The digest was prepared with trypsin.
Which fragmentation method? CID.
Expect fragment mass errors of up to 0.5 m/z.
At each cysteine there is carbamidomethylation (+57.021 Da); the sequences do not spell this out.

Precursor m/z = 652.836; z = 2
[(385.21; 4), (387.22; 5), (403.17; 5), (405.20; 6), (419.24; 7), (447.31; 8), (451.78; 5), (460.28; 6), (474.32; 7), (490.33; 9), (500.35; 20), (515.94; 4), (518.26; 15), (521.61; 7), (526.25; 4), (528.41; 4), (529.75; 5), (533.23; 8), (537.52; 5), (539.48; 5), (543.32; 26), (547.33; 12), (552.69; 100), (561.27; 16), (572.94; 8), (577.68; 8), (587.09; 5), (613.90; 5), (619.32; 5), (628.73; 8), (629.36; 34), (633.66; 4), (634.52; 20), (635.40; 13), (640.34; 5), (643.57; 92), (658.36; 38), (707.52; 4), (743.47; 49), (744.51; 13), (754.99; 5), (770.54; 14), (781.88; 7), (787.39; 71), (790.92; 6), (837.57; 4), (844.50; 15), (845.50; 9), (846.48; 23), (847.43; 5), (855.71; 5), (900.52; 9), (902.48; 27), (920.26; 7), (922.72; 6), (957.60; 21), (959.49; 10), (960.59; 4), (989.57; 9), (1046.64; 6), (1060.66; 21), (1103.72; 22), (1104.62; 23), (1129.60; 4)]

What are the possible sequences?
TVFGIEPSPAMR
Estimated confidence: 98%

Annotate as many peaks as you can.
474.32,y4
561.27,y5
658.36,y6
787.39,y7
900.52,y8
957.60,y9
1104.62,y10
552.69,y10(2+)
405.20,b4
518.26,b5
543.32,y5-18
640.34,y6-18
387.22,b4-18
500.35,b5-18
629.36,b6-18
490.33,a5
643.57,p-18(2+)

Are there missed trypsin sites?
The peptide contains none.

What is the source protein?
Uncharacterized methyltransferase YrrT (yrrT, O32029), residues 69 to 80.